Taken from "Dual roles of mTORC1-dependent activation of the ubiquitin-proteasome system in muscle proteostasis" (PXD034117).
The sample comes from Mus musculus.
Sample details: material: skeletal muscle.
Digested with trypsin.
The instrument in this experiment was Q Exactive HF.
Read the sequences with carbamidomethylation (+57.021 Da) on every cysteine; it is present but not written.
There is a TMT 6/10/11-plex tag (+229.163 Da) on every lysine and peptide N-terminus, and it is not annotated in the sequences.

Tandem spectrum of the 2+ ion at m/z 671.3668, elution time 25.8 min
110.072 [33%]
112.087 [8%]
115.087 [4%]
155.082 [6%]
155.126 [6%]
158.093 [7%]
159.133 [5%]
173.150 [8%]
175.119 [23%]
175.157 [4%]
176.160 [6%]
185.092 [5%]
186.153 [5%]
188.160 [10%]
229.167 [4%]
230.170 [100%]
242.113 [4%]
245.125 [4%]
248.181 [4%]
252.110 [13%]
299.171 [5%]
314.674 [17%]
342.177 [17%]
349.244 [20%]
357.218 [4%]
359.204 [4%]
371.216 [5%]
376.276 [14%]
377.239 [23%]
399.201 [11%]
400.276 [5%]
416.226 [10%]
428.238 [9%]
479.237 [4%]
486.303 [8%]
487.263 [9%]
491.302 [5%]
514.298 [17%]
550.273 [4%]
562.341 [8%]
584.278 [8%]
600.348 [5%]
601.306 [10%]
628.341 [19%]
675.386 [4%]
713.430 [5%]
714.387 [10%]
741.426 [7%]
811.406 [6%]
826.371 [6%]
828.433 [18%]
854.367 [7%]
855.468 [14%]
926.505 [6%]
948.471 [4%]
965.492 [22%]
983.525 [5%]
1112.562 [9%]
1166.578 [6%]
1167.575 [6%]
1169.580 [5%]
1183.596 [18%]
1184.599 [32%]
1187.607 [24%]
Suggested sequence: FHNLNAGPSR - 99%
Modified residues: only the fixed ones | Formula: C56[13C]4H93N18[15N]O16 | Backbone bonds with an ion: 8 of 9 | From protein: Glycerol-3-phosphate dehydrogenase, mitochondrial (Gpd2, Q64521) | Residues: 454-463 | Protein's organism: Mus musculus | Residues whose order the peaks leave open: P8-S9
Annotation: tag ion 230.170, H immonium 110.072, b1 377.239, y1 175.119, y9 965.492, a1 349.244, b3 628.341, y8 828.433, y3-NH3 342.177, b2 514.298, b5 855.468, int. HN 252.110, y4-NH3 399.201, y7 714.387, y6 601.306, y4 416.226, y5 487.263, b5 2+ 428.238, y6-NH3 584.278, a2 486.303, R-NH3 immonium 112.087, y1-NH3 158.093, b4 741.426, b6 926.505, y8-NH3 811.406, int. GP 155.082, a3 600.348, int. PS 185.092, a4 713.430, int. LNA 299.171, b7 983.525, y3 359.204, int. HNLN 479.237, y2-NH3 245.125, int. GPS 242.113, y9-NH3 948.471